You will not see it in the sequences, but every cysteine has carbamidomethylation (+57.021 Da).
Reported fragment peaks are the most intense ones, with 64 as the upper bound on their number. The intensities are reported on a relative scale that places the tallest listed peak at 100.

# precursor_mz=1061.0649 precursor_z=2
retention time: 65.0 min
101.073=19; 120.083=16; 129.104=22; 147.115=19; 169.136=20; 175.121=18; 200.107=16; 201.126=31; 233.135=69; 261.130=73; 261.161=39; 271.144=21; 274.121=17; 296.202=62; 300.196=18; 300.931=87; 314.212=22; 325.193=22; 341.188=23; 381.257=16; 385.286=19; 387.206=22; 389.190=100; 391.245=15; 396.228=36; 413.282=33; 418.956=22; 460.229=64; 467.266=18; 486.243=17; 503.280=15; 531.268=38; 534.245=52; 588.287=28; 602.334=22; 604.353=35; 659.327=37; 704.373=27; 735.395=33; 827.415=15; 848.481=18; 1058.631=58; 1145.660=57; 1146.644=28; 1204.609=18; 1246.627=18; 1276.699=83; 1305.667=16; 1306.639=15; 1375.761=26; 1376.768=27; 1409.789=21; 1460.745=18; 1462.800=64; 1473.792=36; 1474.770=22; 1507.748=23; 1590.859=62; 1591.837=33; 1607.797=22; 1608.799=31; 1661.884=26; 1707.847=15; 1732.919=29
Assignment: M[+15.9949]IQAAGASVMSPLLMNVMLK, probability 99%
Modified residues: oxidation on M1; Monoisotopic mass: 2120.0866 Da; Cleavages seen: 15 of 19; Protein: MFS transporter (BTBSAS_140047, A0A1D2LPV2); Organism: Brochothrix thermosphacta; Neutral mass: 2120.115 Da
Peaks accounted for: Q immonium 101.073; y1-H2O 129.104; y1 147.115; int. QA 200.107; a2 233.135; b2 261.130; int. QAA 271.144; b3-CH4SO 325.193; b3 389.190; y3 391.245; b4-CH4SO 396.228; b4 460.229; b5-CH4SO 467.266; b5 531.268; b6 588.287; y5 604.353; b7 659.327; y6 735.395; b9-H2O 827.415; y7 848.481; y9 1058.631; y10 1145.660; y11 1276.699; y12 1375.761; y12 isotope 1376.768; y13 1462.800; y15 1590.859; y16 1661.884; y17 1732.919

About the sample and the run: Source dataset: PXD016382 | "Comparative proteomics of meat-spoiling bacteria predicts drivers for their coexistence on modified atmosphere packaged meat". Recorded for this sample: material: bacterial cells; medium: meat simulation medium; time: exponential growth phase. Digestion was done with trypsin. Acquisition details: instrument Q Exactive HF-X, fragmentation HCD.